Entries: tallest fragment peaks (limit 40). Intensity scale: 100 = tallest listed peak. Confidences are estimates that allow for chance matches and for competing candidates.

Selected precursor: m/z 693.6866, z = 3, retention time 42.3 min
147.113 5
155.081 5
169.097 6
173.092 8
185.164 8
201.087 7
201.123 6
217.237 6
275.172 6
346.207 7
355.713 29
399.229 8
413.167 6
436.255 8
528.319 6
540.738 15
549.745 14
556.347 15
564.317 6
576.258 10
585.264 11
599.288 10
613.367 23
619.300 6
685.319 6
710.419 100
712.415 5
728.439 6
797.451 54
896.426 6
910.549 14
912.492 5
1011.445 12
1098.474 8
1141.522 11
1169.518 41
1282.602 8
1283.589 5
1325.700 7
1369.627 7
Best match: AENQRPAEDSALSPGPLAGAK, 0.99
Modifications: none
Calculated monoisotopic mass: 2078.0392 Da
Error: -0.6 ppm
Share of listed intensity explained: 86%
Bond coverage: 13 of 20
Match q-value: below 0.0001
Species: Mus musculus
Observed mass: 2078.038 Da
Peak labels: 147.113 y(1)+ | 275.172 y(3)+ | 346.207 y(4)+ | 556.347 y(6)+ | 613.367 y(7)+ | 710.419 y(8)+ | 355.713 y(8)++ | 797.451 y(9)+ | 399.229 y(9)++ | 201.087 b(2)+ | 599.288 b(5)+ | 896.426 b(8)+ | 1011.445 b(9)+ | 1098.474 b(10)+ | 549.745 b(10)++ | 1169.518 b(11)+ | 585.264 b(11)++ | 1282.602 b(12)+ | 1369.627 b(13)+ | 685.319 b(13)++ | 201.123 y(2)-NH3+ | 540.738 b(10)-H2O++ | 576.258 b(11)-H2O++ | 173.092 a(2)+ | 1141.522 a(11)+ | 155.081 internal-PG | 169.097 internal-PA | 413.167 internal-PAED | 436.255 internal-PGPLA

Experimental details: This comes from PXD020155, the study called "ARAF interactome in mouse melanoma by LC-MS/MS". Organism(s): Mus musculus. Sample conditions: strain: NRAS-mutated mouse melanoma cells; material: cultured melanoma cells; medium: HAM F-12 with 10% fetal bovine serum; extract: anti-ARAF immunoprecipitation, on-bead tryptic digest. Peptides were generated by digestion with trypsin. Fragment spectra were generated by HCD and measured on Q Exactive HF-X.